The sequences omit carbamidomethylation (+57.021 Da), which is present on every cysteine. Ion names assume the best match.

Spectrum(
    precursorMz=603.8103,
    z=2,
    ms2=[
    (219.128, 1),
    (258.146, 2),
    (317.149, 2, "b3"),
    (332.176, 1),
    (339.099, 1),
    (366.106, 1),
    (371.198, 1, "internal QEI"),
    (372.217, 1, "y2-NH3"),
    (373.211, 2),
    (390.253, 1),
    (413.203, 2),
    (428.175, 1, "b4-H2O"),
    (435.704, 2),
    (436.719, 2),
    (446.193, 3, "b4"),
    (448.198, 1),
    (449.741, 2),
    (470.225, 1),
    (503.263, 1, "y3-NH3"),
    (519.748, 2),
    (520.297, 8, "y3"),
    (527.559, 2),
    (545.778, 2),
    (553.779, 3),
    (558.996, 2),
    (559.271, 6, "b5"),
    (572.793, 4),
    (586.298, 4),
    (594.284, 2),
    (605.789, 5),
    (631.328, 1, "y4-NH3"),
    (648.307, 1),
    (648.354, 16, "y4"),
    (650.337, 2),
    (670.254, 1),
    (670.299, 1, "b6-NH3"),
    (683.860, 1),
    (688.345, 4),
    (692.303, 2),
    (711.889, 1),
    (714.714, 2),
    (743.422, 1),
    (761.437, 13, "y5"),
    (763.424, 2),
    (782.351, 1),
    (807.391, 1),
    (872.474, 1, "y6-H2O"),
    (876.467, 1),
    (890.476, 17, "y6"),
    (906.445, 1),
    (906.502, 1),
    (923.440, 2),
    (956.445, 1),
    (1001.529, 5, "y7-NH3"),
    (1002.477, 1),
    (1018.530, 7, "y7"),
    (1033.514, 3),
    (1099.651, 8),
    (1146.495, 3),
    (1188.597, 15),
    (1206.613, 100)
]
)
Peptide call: TSQEIQMK(+86.04)R, tentative; else TSQELQMK(+86.04)R, tentative
These differ only by I and L, which have the same mass.

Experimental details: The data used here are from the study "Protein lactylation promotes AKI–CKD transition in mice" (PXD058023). Material from Mus musculus was analysed. Sample details: material: kidney. Cleaved with trypsin. Instrument for these spectra: timsTOF Pro. Fragment peaks have been charge-reduced to 1+ wherever their charge could be determined.